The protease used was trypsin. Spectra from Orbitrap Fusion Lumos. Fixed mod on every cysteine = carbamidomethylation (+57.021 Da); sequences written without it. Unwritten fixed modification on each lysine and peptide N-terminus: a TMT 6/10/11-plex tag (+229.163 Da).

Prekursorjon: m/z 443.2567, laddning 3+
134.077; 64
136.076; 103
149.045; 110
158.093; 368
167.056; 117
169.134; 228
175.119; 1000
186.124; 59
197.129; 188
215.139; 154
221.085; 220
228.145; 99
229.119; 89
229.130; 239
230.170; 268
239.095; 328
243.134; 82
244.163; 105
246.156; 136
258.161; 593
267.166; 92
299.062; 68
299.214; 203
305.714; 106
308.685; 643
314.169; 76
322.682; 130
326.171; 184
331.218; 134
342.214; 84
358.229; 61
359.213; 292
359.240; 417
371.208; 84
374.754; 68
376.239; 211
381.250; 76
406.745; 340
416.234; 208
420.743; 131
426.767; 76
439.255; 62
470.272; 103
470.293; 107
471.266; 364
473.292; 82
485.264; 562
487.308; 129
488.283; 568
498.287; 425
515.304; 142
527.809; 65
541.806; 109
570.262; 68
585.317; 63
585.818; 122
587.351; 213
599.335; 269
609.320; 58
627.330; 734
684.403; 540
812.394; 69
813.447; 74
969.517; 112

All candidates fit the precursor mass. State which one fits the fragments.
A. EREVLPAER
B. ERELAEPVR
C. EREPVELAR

Option C: EREPVELAR. The number of matched b and y ions is 7 for A, 8 for B and 15 for C.

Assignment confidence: firm
What each peak is: y1-NH3+ 158.093, int. PV-CO 169.134, y1+ 175.119, int. PV 197.129, int. EL-CO 215.139, y2-H2O+ 228.145, int. VE 229.119, y2-NH3+ 229.130, tag ion 230.170, int. EL 243.134, y2+ 246.156, b2++ 258.161, b3-NH3++ 314.169, b3++ 322.682, int. EPV 326.171, a1+ 331.218, y3-NH3+ 342.214, b1+ 359.213, y3+ 359.240, b4++ 371.208, b5++ 420.743, int. PVEL 439.255, y4-H2O+ 470.272, b6++ 485.264, y4+ 488.283, b2-NH3+ 498.287, b7++ 541.806, y5+ 587.351, b3-NH3+ 627.330, y6+ 684.403, y7+ 813.447, b6+ 969.517